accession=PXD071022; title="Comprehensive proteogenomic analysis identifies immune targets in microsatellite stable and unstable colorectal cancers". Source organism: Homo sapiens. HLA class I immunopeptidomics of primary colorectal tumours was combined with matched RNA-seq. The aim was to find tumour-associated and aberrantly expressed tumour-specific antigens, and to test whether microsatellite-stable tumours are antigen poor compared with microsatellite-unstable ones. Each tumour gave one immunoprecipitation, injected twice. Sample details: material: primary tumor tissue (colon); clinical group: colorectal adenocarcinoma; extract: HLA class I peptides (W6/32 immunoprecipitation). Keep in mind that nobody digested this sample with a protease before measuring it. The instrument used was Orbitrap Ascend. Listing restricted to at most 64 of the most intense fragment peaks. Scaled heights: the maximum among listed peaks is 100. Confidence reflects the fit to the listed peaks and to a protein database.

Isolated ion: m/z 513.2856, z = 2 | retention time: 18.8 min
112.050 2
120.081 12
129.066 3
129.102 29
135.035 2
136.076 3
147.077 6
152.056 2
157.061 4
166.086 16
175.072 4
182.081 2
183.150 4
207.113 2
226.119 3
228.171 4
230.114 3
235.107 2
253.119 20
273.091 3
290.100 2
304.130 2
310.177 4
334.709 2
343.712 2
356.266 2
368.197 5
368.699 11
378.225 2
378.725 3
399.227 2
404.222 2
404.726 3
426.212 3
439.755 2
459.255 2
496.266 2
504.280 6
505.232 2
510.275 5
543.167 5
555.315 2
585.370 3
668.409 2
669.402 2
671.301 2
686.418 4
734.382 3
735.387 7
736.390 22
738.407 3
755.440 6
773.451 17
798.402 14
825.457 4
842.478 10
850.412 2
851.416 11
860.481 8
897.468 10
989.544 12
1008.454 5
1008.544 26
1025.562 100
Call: KVKTQTSSF
Confidence: secure
Other contenders: none close
Modifications: none; Chemical formula: C45H76N12O15; Calculated monoisotopic mass: 1024.5553 Da; Mass error: +1.3 ppm; Cleavages seen: 7 of 8; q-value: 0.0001; Species: Homo sapiens; Neutral mass: 1024.557 Da; Residues the ladder does not order: T4-Q5
Assignments: 120.081: imm(F) | 166.086: y1 | 228.171: b2 | 235.107: y2-18 | 253.119: y2 | 334.709: b6-18^2 | 343.712: b6^2 | 356.266: b3 | 378.225: b7-18^2 | 459.255: KTQT internal | 504.280: precursor-18^2 | 585.370: b5 | 668.409: b6-18 | 686.418: b6 | 755.440: b7-18 | 773.451: b7 | 798.402: y7 | 842.478: b8-18 | 860.481: b8 | 897.468: y8 | 1025.562: precursor